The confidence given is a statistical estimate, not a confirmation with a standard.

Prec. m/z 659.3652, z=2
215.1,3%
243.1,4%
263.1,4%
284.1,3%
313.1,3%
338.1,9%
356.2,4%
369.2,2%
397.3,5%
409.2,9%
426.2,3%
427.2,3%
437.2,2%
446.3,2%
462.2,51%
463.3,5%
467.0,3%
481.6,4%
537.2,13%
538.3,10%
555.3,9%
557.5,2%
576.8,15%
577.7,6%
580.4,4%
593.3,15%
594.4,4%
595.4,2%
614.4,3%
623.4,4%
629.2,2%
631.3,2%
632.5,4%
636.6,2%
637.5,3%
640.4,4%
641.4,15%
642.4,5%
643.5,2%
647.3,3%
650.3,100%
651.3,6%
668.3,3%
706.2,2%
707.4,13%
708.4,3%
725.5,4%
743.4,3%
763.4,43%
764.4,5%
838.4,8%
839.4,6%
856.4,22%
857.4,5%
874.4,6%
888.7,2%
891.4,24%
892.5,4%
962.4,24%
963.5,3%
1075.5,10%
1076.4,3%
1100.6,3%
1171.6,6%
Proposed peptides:
- ELLAQLGMPFAK (prob. 0.99)
Chemical formula: C61H100N14O16S
Calculated mass: 1316.7162 Da
Error: -0.3 ppm
Neutral mass: 1316.716 Da
Labelled peaks:
y4 462.2
y7 763.4
y8 891.4
y9 962.4
b8 856.4
y5 593.3
b7-H2O 707.4
b5-H2O 537.2
y10 1075.5
b5 555.3
b3-H2O 338.1
b4-H2O 409.2
b8-H2O 838.4
y8-NH3 874.4
y4+i 463.3
y7+i 764.4
b8+i 857.4
b7 725.5
b2 243.1
y8+i 892.5
y5+i 594.4
b3 356.2
b4 427.2
b6 668.3
y9+i 963.5
a2 215.1
y10+i 1076.4
b10 1100.6
y8^2 446.3

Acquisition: Digestion was done with trypsin. MS instrument: LTQ Orbitrap Velos | fragmentation: CID. Low-resolution MS/MS; allow 0.5 m/z on fragment masses.